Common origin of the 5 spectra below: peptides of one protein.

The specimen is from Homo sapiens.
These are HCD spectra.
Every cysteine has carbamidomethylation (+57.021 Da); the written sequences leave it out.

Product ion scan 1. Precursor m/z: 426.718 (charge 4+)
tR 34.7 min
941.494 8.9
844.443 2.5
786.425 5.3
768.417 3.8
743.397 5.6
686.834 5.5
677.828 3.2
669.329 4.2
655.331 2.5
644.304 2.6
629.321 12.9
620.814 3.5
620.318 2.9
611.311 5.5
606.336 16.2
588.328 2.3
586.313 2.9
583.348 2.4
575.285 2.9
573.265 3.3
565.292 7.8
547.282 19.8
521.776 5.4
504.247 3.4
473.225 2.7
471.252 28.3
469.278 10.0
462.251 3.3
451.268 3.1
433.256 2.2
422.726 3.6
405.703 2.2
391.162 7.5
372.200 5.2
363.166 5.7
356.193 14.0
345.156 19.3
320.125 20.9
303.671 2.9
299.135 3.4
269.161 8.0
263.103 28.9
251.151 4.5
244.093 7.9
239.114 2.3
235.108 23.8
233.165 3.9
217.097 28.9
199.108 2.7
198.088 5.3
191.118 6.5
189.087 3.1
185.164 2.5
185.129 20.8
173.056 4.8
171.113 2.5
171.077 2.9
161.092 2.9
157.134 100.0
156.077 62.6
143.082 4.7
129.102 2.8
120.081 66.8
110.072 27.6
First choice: AIFDGASTPTHHLSLH
How sure: very strong
Fragment annotation:
156.077 y(1)+ +H
269.161 y(2)+ +L
356.193 y(3)+ +S
469.278 y(4)+ +L
606.336 y(5)+ +H
303.671 y(5)++
743.397 y(6)+ +H
372.200 y(6)++
844.443 y(7)+ +T
422.726 y(7)++
941.494 y(8)+ +P
471.252 y(8)++
521.776 y(9)++ +T
565.292 y(10)++ +S
629.321 y(12)++ +GA
686.834 y(13)++ +D
185.129 b(2)+ +AI
504.247 b(5)+ +FDG
575.285 b(6)+ +A
251.151 y(2)-H2O+
451.268 y(4)-H2O+
588.328 y(5)-H2O+
462.251 y(8)-H2O++
620.318 y(12)-H2O++
677.828 y(13)-H2O++
644.304 b(7)-H2O+
157.134 a(2)+
161.092 int. ST-CO
171.077 int. ST-H2O
171.113 int. TP-CO
173.056 int. DG
189.087 int. ST
199.108 int. TP
235.108 int. FD-CO
239.114 int. TH
244.093 int. DGA
263.103 int. FD
320.125 int. FDG
391.162 int. FDGA
473.225 int. PTHH
586.313 int. PTHHL
110.072 immonium H
120.081 immonium F

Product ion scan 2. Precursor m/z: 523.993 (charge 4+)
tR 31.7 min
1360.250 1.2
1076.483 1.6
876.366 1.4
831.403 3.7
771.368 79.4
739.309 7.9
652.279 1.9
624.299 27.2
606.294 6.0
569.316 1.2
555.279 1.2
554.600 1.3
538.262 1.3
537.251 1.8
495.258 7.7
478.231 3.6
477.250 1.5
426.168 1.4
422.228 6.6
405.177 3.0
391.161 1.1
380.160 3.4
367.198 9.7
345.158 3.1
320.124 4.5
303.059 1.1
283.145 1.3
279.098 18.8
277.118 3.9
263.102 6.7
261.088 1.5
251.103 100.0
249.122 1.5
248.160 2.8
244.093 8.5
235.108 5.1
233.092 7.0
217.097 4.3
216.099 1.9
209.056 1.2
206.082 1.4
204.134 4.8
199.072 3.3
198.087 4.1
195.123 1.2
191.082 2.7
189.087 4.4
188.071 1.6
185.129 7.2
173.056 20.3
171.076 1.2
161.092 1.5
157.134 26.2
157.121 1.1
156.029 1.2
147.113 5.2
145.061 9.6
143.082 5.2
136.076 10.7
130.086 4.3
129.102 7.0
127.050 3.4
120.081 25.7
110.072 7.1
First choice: DGASTPTHHLSLHSDDSSTK
How sure: very strong
Fragment annotation:
147.113 y(1)+ +K
248.160 y(2)+ +T
422.228 y(4)+ +SS
537.251 y(5)+ +D
652.279 y(6)+ +D
739.309 y(7)+ +S
876.366 y(8)+ +H
1076.483 y(10)+ +SL
831.403 y(15)++
554.600 y(15)+++
173.056 b(2)+ +DG
244.093 b(3)+ +A
129.102 y(1)-H2O+
130.086 y(1)-NH3+
145.061 a(2)+
216.099 a(3)+
110.072 immonium H

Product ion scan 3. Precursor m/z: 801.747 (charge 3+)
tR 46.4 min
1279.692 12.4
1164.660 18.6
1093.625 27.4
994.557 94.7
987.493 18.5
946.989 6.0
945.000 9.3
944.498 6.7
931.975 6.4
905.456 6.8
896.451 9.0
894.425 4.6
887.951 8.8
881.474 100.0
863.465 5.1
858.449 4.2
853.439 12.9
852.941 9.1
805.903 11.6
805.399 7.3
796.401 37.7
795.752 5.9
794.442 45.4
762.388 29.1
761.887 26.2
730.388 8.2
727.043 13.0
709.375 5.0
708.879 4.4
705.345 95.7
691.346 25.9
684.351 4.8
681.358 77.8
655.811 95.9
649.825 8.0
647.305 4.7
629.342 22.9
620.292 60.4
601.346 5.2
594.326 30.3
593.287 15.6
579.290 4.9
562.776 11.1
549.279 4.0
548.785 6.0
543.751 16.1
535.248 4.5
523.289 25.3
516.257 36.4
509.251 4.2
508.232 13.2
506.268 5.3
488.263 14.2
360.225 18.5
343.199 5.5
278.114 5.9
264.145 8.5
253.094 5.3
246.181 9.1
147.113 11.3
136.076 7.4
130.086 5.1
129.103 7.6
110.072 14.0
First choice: (-17.03)-QLPGHLTQEHDAVLSLSAYNVK
How sure: very strong
Fragment annotation:
147.113 y(1)+ +K
246.181 y(2)+ +V
360.225 y(3)+ +N
523.289 y(4)+ +Y
594.326 y(5)+ +A
681.358 y(6)+ +S
794.442 y(7)+ +L
881.474 y(8)+ +S
994.557 y(9)+ +L
1093.625 y(10)+ +V
1164.660 y(11)+ +A
1279.692 y(12)+ +D
708.879 y(13)++ +H
887.951 y(16)++ +TQE
944.498 y(17)++ +L
727.043 y(20)+++ +PGH
516.257 b(5)+
629.342 b(6)+ +L
730.388 b(7)+ +T
858.449 b(8)+ +Q
987.493 b(9)+ +E
562.776 b(10)++ +H
620.292 b(11)++ +D
655.811 b(12)++ +A
705.345 b(13)++ +V
761.887 b(14)++ +L
805.399 b(15)++ +S
905.456 b(17)++ +LS
129.103 y(1)-H2O+
130.086 y(1)-NH3+
343.199 y(3)-NH3+
863.465 y(8)-H2O+
796.401 b(15)-H2O++
852.941 b(16)-H2O++
853.439 b(16)-NH3++
896.451 b(17)-H2O++
931.975 b(18)-H2O++
488.263 a(5)+
601.346 a(6)+
795.752 parent-H2O+++
253.094 int. HD
278.114 int. YN
110.072 immonium H
136.076 immonium Y
709.375 y(13)++ iso1
762.388 b(14)++ iso1
805.903 b(15)++ iso1
945.000 y(17)++ iso1

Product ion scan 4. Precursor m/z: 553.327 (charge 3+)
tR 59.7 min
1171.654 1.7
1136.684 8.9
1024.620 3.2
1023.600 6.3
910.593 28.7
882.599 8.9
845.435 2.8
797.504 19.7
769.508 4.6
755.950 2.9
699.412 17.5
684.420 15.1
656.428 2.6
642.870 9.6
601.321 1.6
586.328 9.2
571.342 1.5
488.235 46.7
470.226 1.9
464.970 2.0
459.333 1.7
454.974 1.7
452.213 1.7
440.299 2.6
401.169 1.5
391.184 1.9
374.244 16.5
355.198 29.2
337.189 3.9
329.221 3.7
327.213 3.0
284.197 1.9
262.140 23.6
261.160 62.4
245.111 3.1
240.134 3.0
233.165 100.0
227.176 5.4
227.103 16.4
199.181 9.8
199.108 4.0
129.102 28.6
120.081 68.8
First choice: FLLLGLRPFIPEKD
How sure: very strong
Fragment annotation:
262.140 y(2)+ +KD
391.184 y(3)+ +E
488.235 y(4)+ +P
601.321 y(5)+ +I
845.435 y(7)+ +PF
1171.654 y(10)+ +GLR
586.328 y(10)++
642.870 y(11)++ +L
699.412 y(12)++ +L
755.950 y(13)++ +L
261.160 b(2)+ +FL
374.244 b(3)+ +L
910.593 b(8)+
245.111 y(2)-NH3+
470.226 y(4)-H2O+
233.165 a(2)+
882.599 a(8)+
199.108 int. PE-CO
199.181 int. LL-CO
227.103 int. PE
227.176 int. LL
284.197 int. LLG
327.213 int. GLR
337.189 int. PEK-H2O
355.198 int. PEK
440.299 int. LGLR
120.081 immonium F

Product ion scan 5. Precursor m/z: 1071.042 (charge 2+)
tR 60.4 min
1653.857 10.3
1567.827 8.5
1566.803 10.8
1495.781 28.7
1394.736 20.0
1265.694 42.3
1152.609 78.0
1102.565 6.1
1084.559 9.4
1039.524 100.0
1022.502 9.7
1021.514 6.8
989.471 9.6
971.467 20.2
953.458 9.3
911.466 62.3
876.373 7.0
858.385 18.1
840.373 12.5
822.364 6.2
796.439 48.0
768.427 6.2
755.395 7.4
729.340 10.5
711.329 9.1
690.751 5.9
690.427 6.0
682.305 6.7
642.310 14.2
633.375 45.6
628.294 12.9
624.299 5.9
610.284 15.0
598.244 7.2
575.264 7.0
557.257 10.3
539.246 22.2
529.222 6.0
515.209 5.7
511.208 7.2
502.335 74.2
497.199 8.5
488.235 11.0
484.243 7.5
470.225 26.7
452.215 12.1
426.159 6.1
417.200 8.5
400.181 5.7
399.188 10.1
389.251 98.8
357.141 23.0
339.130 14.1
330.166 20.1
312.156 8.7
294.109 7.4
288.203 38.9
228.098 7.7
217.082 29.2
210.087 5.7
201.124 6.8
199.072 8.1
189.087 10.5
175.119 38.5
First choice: SELSASATELLQDYMLTLR
How sure: very strong
Fragment annotation:
175.119 y(1)+ +R
288.203 y(2)+ +L
389.251 y(3)+ +T
502.335 y(4)+ +L
633.375 y(5)+ +M
796.439 y(6)+ +Y
911.466 y(7)+ +D
1039.524 y(8)+ +Q
1152.609 y(9)+ +L
1265.694 y(10)+ +L
1394.736 y(11)+ +E
1495.781 y(12)+ +T
1653.857 y(14)+ +SA
217.082 b(2)+ +SE
330.166 b(3)+ +L
417.200 b(4)+ +S
488.235 b(5)+ +A
575.264 b(6)+ +S
989.471 b(10)+
1102.565 b(11)+ +L
1021.514 y(8)-H2O+
1022.502 y(8)-NH3+
199.072 b(2)-H2O+
312.156 b(3)-H2O+
399.188 b(4)-H2O+
470.225 b(5)-H2O+
557.257 b(6)-H2O+
628.294 b(7)-H2O+
729.340 b(8)-H2O+
858.385 b(9)-H2O+
971.467 b(10)-H2O+
1084.559 b(11)-H2O+
189.087 a(2)+
201.124 int. LS

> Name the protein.
Cerebral cavernous malformations 2 protein (CCM2, Q9BSQ5).

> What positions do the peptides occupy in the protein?
QLPGHLTQEHDAVLSLSAYNVK (100-121), AIFDGASTPTHHLSLH (232-247), DGASTPTHHLSLHSDDSSTK (235-254), SELSASATELLQDYMLTLR (289-307), FLLLGLRPFIPEKD (348-361).

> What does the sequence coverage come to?
A total of 78 of 444 residues (18%).